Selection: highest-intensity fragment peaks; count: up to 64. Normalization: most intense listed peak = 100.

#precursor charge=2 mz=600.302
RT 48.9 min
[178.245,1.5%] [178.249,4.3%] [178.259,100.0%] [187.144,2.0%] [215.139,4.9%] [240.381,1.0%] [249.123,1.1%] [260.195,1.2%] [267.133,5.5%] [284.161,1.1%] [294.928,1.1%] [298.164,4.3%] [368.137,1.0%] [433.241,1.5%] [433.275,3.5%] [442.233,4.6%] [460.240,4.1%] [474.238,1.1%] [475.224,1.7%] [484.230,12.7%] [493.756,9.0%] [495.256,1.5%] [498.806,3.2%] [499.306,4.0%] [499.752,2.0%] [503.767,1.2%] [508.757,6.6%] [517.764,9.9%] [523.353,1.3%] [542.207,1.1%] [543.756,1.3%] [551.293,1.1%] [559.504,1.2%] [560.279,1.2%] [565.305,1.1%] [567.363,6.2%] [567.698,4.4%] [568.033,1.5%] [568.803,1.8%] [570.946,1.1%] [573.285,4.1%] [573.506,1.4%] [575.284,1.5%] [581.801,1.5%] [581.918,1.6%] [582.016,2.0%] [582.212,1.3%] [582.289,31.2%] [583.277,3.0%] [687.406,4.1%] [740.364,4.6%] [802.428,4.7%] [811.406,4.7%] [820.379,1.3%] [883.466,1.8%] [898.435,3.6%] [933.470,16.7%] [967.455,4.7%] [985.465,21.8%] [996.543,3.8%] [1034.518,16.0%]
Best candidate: ITSSAKVDMTF (0.99)
Formula: C52H86N12O18S | Calculated monoisotopic mass: 1198.5904 Da | Cleavages seen: 9 of 10 | Source protein: Peptidyl-prolyl cis-trans isomerase FKBP8 (FKBP8, Q14318) | Protein positions: 251-261 | Taxon: Homo sapiens | Precursor neutral mass: 1198.589 Da | Residues whose order the peaks leave open: K6-V7
Annotated peaks: 187.14: a2, 215.14: b2, 249.12: y2-18, 267.13: y2, 284.16: b3-18, 442.23: b5-18, 460.24: b5, 474.24: internal-KVDM, 484.23: y9-18^2, 508.76: b10-18^2, 517.76: b10^2, 543.76: y10^2, 687.41: b7, 740.36: y6, 802.43: b8, 811.41: y7, 898.44: y8, 933.47: b9, 967.46: y9-18, 985.47: y9, 1034.52: b10

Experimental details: The sample was obtained from Homo sapiens. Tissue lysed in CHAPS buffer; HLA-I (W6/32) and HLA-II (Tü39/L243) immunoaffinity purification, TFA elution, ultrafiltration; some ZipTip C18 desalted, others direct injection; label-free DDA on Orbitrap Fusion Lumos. Experimental condition: material: brain tumor tissue; clinical group: medulloblastoma; extract: HLA class I immunoprecipitation (W6/32). Protease digestion: not performed. Acquired on Orbitrap Fusion Lumos with CID.